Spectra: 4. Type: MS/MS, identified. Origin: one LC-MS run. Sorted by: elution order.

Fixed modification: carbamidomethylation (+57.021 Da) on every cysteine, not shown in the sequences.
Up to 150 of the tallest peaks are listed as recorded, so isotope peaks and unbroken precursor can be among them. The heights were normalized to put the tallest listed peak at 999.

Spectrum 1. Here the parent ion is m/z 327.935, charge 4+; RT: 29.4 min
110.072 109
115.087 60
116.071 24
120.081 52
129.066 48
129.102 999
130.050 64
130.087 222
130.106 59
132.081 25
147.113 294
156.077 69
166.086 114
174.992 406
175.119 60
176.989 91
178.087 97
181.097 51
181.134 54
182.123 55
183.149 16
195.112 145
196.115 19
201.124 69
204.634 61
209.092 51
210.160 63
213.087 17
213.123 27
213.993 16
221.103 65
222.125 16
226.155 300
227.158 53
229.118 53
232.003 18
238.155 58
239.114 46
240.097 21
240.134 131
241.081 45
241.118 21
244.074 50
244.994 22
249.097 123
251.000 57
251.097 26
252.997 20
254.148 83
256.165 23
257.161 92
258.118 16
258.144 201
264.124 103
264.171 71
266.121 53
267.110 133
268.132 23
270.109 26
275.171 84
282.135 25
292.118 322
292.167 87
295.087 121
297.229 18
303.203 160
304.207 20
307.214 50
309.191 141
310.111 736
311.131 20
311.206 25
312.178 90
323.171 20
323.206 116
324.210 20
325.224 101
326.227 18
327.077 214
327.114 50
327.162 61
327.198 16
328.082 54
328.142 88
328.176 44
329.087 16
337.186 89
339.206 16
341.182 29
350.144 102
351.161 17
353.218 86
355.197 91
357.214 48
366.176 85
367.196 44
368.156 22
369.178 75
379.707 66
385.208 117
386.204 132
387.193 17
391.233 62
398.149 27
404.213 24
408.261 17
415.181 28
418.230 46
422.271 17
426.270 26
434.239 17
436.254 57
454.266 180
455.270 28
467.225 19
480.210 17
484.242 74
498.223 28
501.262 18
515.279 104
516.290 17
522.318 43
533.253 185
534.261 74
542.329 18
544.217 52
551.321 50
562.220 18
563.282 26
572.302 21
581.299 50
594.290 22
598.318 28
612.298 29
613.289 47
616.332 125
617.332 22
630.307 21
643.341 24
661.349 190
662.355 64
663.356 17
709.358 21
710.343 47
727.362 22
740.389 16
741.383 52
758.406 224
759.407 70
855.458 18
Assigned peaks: y(1)+ at 147.113, y(2)+ at 275.171, y(3)+ at 404.213, y(4)+ at 533.253, y(5)+ at 661.349, y(6)+ at 758.406, y(6)++ at 379.707, y(7)+ at 855.458, b(2)+ at 226.155, b(3)+ at 325.224, b(4)+ at 454.266, b(5)+ at 551.321, y(1)-H2O+ at 129.102, y(1)-NH3+ at 130.087, y(2)-H2O+ at 257.161, y(2)-NH3+ at 258.144, y(3)-H2O+ at 386.204, y(3)-NH3+ at 387.193, y(5)-H2O+ at 643.341, y(6)-H2O+ at 740.389, y(6)-NH3+ at 741.383, y(8)-NH3++ at 484.242, b(3)-H2O+ at 307.214, b(4)-H2O+ at 436.254, a(3)+ at 297.229, a(4)+ at 426.270, int PPK at 323.206, int PKE-H2O at 337.186, int PKE at 355.197, int KVE at 357.214, int PKEEQ at 612.298, y(1)-H2O+ isotope at 130.106, b(2)+ isotope at 227.158, int PPK isotope at 324.210, b(3)+ isotope at 326.227, b(4)+ isotope at 455.270, y(4)+ isotope at 534.261, y(5)+ isotope at 662.355, y(5)+ 2nd isotope at 663.356, y(6)+ isotope at 759.407
Proposed peptide: PKVEPPKEEQK (very strong, 99%)
Chemical formula: C58H97N15O19; Taxon: Homo sapiens

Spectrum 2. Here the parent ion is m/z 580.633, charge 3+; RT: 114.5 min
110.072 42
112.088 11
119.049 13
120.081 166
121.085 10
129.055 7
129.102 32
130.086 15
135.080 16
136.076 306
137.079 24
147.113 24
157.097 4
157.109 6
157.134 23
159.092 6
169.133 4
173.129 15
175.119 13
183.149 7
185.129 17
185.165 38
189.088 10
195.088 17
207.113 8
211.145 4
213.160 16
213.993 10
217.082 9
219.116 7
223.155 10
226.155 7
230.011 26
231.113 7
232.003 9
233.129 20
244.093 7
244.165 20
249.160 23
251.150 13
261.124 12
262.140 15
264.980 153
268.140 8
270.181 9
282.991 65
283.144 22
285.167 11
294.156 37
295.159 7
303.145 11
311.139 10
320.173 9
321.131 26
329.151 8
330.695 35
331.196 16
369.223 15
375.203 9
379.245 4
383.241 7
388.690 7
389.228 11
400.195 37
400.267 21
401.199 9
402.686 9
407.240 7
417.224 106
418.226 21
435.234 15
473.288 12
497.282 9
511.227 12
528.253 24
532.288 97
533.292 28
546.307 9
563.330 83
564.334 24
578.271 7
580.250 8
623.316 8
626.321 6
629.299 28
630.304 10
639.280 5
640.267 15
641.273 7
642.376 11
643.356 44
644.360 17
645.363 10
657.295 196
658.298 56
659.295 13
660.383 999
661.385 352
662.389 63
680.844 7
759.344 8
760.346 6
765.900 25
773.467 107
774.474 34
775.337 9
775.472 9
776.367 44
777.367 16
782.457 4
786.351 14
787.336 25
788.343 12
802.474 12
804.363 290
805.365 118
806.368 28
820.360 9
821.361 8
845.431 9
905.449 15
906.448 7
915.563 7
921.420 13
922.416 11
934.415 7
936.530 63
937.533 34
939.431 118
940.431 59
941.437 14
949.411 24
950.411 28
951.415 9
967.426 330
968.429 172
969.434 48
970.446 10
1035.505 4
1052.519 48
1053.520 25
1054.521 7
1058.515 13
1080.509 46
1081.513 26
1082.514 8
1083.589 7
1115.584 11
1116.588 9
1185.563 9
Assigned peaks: y(1)+ at 147.113, y(2)+ at 244.165, y(3)+ at 400.267, y(4)+ at 563.330, y(5)+ at 660.383, y(5)++ at 330.695, y(6)+ at 773.467, y(7)+ at 936.530, y(8)+ at 1083.589, b(2)+ at 285.167, b(3)+ at 400.195, b(4)+ at 528.253, b(5)+ at 657.295, b(5)++ at 329.151, b(6)+ at 804.363, b(6)++ at 402.686, b(7)+ at 967.426, b(8)+ at 1080.509, y(1)-H2O+ at 129.102, y(1)-NH3+ at 130.086, y(2)-H2O+ at 226.155, y(3)-NH3+ at 383.241, y(4)-NH3+ at 546.307, y(5)-NH3+ at 643.356, b(2)-NH3+ at 268.140, b(4)-NH3+ at 511.227, b(5)-H2O+ at 639.280, b(5)-NH3+ at 640.267, b(6)-H2O+ at 786.351, b(6)-NH3+ at 787.336, b(7)-H2O+ at 949.411, a(5)+ at 629.299, a(6)+ at 776.367, a(7)+ at 939.431, a(8)+ at 1052.519, int IP-CO at 183.149, int IP at 211.145, int PY-CO at 233.129, int DQ at 244.093, int PY at 261.124, int FY-CO at 283.144, int FY at 311.139, int YR at 320.173, int PYR at 417.224, Imm-R-NH3 at 112.088, Imm-F at 120.081, Imm-Y at 136.076, Imm-F isotope at 121.085, Imm-Y isotope at 137.079, y(5)++ isotope at 331.196, b(3)+ isotope at 401.199, int PYR isotope at 418.226, y(4)+ isotope at 564.334, a(5)+ isotope at 630.304, b(5)-NH3+ isotope at 641.273, y(5)-NH3+ isotope at 644.360, y(5)-NH3+ 2nd isotope at 645.363, b(5)+ isotope at 658.298, y(5)+ isotope at 661.385, y(5)+ 2nd isotope at 662.389, y(6)+ isotope at 774.474, y(6)+ 2nd isotope at 775.472, a(6)+ isotope at 777.367, b(6)-NH3+ isotope at 788.343, b(6)+ isotope at 805.365, b(6)+ 2nd isotope at 806.368, y(7)+ isotope at 937.533, a(7)+ isotope at 940.431, a(7)+ 2nd isotope at 941.437, b(7)-H2O+ isotope at 950.411, b(7)-H2O+ 2nd isotope at 951.415, b(7)+ isotope at 968.429, b(7)+ 2nd isotope at 969.434, a(8)+ isotope at 1053.520, a(8)+ 2nd isotope at 1054.521, b(8)+ isotope at 1081.513, b(8)+ 2nd isotope at 1082.514
Proposed peptide: QRDQEFYIPYRPK (very strong, 99%)
Chemical formula: C80H118N22O22; Taxon: Homo sapiens

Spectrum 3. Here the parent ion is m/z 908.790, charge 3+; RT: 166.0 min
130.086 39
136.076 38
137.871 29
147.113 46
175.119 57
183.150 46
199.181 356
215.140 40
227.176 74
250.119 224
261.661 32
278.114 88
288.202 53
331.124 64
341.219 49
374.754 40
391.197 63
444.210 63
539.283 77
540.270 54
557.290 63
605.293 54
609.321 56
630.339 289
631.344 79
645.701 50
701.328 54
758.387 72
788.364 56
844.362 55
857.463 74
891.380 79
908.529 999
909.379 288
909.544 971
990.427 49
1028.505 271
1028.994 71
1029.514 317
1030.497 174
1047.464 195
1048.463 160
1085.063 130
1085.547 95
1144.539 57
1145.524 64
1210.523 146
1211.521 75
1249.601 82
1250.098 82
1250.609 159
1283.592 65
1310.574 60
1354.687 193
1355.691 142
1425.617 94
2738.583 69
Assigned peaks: y(1)+ at 175.119, y(5)+ at 630.339, y(7)+ at 857.463, y(9)+ at 1029.514, y(10)+ at 1144.539, y(12)+ at 1354.687, y(23)++ at 1249.601, b(2)+ at 227.176, b(3)+ at 341.219, b(5)+ at 557.290, b(5)-H2O+ at 539.283, b(5)-NH3+ at 540.270, a(2)+ at 199.181, int NSE at 331.124, int INSE at 444.210, y(5)+ isotope at 631.344, y(23)++ isotope at 1250.098, y(23)++ 2nd isotope at 1250.609, y(12)+ isotope at 1355.691
Proposed peptide: LINSELGSPSRTDPLDGDVQPATWR (strong, 90%)
Chemical formula: C117H186N34O41; Taxon: Homo sapiens

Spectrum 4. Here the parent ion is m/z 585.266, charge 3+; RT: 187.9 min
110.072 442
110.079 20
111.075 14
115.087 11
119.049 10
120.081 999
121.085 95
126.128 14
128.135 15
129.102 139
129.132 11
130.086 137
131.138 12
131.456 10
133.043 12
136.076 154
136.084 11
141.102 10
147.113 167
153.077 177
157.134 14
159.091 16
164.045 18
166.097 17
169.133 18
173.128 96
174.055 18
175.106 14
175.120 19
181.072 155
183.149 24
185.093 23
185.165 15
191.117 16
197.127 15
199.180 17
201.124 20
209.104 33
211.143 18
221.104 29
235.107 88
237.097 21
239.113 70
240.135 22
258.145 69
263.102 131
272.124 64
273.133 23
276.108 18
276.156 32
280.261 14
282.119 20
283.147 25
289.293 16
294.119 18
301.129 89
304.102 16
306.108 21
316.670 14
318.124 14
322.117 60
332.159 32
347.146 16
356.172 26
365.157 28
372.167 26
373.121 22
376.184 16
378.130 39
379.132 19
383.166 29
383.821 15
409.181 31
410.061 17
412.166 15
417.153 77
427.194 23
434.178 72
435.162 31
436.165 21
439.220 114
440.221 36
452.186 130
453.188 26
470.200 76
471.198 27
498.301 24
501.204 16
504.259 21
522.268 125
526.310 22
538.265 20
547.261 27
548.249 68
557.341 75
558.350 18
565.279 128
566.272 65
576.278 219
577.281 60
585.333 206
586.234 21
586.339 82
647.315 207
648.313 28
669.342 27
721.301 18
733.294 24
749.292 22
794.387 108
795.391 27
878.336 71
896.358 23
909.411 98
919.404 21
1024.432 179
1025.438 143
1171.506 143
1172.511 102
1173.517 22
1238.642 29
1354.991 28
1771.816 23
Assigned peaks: y(1)+ at 147.113, y(2)+ at 276.156, y(3)+ at 439.220, y(4)+ at 576.278, y(5)+ at 647.315, y(6)+ at 794.387, y(7)+ at 909.411, y(8)+ at 1024.432, y(9)+ at 1171.506, b(1)+ at 181.072, b(2)+ at 282.119, b(3)+ at 383.166, b(4)+ at 470.200, y(1)-H2O+ at 129.102, y(1)-NH3+ at 130.086, y(2)-H2O+ at 258.145, b(3)-H2O+ at 365.157, b(4)-H2O+ at 452.186, b(5)-H2O+ at 565.279, a(1)+ at 153.077, int SI-CO at 173.128, int SI at 201.124, int AH at 209.104, int FD-CO at 235.107, int FD at 263.102, int HY-CO at 273.133, int HY at 301.129, int FAH at 356.172, int AHY at 372.167, int IFD at 376.184, int FDD at 378.130, int DFAH at 471.198, Imm-H at 110.072, Imm-F at 120.081, Imm-Y at 136.076, Imm-H isotope at 111.075, Imm-F isotope at 121.085, int FDD isotope at 379.132, y(3)+ isotope at 440.221, b(4)-H2O+ isotope at 453.188, y(4)+ isotope at 577.281, y(5)+ isotope at 648.313, y(6)+ isotope at 795.391, y(8)+ isotope at 1025.438, y(9)+ isotope at 1172.511, y(9)+ 2nd isotope at 1173.517
Proposed peptide: [Carbamyl]-HTTSIFDDFAHYEK (very strong, 99%)
Chemical formula: C79H108N20O26

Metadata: Origin (species): Homo sapiens. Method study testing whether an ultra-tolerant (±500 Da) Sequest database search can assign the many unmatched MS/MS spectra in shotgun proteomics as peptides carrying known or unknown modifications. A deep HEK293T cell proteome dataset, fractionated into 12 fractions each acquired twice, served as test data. Conditions of this sample: strain: HEK293T; material: cells; method: Q Exactive, data-dependent MS/MS. Digestion protease: trypsin. Ions fragmented via HCD.